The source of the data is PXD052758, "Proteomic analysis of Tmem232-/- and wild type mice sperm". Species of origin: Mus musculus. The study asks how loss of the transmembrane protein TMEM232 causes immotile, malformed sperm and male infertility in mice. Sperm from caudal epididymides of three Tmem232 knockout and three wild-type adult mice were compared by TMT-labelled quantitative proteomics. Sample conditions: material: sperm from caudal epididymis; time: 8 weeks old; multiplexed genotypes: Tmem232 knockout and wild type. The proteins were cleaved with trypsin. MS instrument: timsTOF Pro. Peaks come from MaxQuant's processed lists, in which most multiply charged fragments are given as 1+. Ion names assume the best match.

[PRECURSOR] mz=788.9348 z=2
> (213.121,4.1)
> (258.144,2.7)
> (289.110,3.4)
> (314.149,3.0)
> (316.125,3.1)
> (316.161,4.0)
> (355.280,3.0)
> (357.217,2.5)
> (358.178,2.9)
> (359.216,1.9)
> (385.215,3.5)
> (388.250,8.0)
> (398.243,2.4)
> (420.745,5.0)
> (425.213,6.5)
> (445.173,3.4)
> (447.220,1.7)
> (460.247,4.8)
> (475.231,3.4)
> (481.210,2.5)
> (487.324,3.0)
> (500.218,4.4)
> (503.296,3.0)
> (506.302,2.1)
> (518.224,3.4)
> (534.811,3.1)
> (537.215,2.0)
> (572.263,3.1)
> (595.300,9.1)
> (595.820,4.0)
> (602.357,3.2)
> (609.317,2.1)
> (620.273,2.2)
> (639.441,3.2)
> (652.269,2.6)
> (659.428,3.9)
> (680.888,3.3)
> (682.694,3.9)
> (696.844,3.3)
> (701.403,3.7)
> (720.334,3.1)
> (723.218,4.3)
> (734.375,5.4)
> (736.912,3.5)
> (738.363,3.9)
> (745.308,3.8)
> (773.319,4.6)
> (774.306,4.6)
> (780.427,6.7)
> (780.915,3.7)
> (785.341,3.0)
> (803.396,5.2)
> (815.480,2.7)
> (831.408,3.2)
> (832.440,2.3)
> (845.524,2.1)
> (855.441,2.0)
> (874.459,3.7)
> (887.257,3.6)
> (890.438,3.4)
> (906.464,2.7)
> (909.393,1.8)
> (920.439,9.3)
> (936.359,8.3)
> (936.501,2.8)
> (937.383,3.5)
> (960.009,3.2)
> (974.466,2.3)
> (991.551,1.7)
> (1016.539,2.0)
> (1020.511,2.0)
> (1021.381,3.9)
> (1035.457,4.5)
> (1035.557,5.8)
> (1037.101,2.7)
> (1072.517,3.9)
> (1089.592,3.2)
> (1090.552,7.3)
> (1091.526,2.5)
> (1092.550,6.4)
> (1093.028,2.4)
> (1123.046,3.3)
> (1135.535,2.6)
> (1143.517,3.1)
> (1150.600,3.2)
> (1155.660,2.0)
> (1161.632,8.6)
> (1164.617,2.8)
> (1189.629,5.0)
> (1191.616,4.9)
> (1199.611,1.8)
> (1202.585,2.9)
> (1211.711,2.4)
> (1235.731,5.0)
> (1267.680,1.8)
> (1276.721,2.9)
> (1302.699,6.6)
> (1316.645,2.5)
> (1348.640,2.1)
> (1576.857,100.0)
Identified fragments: 258.144 [y2-NH3] | 385.215 [b3] | 388.250 [y3] | 487.324 [y4] | 734.375 [b6] | 780.427 [prec-NH3++] | 920.439 [b7] | 1090.552 [b9] | 1189.629 [b10] | 1302.699 [b11] | 1576.857 [prec]
Best candidate: RLDFMAWLGVIQK
ID confidence: 90%
PTMs: none; Calculated mass: 1575.8596 Da; Precursor error: -2.9 ppm; Backbone bonds with an ion: 6 of 12; Observed mass: 1575.855 Da; Residues whose order the peaks leave open: R1-D3, F4-A6, L8-G9, Q12-K13